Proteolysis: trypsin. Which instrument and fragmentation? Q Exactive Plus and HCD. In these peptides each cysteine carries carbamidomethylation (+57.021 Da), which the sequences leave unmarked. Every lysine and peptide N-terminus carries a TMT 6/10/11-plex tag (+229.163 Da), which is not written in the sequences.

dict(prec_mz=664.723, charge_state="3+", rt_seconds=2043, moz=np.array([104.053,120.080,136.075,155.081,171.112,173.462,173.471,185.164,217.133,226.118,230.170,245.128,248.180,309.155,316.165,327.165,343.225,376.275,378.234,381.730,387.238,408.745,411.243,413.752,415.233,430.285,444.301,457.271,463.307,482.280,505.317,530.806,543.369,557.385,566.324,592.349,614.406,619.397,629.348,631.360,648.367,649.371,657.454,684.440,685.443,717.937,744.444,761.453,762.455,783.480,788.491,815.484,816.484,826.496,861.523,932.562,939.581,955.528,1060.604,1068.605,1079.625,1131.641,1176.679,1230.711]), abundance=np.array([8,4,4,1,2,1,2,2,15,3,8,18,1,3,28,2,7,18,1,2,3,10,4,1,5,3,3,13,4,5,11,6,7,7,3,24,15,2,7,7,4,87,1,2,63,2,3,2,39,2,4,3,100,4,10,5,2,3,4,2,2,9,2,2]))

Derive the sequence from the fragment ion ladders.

In neutral form, the 3+ precursor at m/z 664.723 has a mass of 1991.147 Da.

From the C-terminus, the y series, with water plus one proton (19.018) as its origin:
y1 376.275: +357.257 = K(+229.16)
y2 505.317: +129.042 = E
y3 592.349: +87.032 = S
y4 649.371: +57.022 = G
y5 762.455: +113.084 = L/I
y6 861.523: +99.068 = V
y7 932.562: +71.039 = A
y8 1079.625: +147.063 = F
y9 1176.679: +97.054 = P
Difference between MH+ and the last y ion: 815.48 = residues left unassigned

b series, N-terminal residue first, counted from a proton (1.007):
b2 430.285: +429.278 = a gap that could be L/I + S, or T + V, after taking off the terminal +229.16
b3 543.369: +113.084 = L/I
b4 614.406: +71.037 = A
b5 685.443: +71.037 = A
b6 816.484: +131.041 = M
b8 1060.604: +244.120 = a gap that could be F + P, or L/I + M
b9 1131.641: +71.037 = A
b10 1230.711: +99.070 = V

Result: <429.278>LAAMPFAVLGSEK, incomplete where a mass is shown. Leu and Ile weigh the same, so both are written L.

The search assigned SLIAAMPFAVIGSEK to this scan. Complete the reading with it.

(tmt)-SL accounts for the 429.278 gap (calc. 429.279).
The peptide's calculated mass is 1991.153 Da.

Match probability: 99%
Peak annotations: Imm-M 104.053 | Imm-F 120.080 | int. AV 171.112 | int. PF-28 217.133 | tag ion 230.170 | int. PF 245.128 | int. PFA 316.165 | y1 376.275 | y5^2+ 381.730 | int. PFAV 415.233 | b2 430.285 | y2 505.317 | b3 543.369 | y3 592.349 | b4 614.406 | y4-18 631.360 | y4 649.371 | b5 685.443 | y5-18 744.444 | y5 762.455 | a6 788.491 | b6 816.484 | y6 861.523 | y7 932.562 | b8 1060.604 | y8 1079.625 | b9 1131.641 | y9 1176.679 | b10 1230.711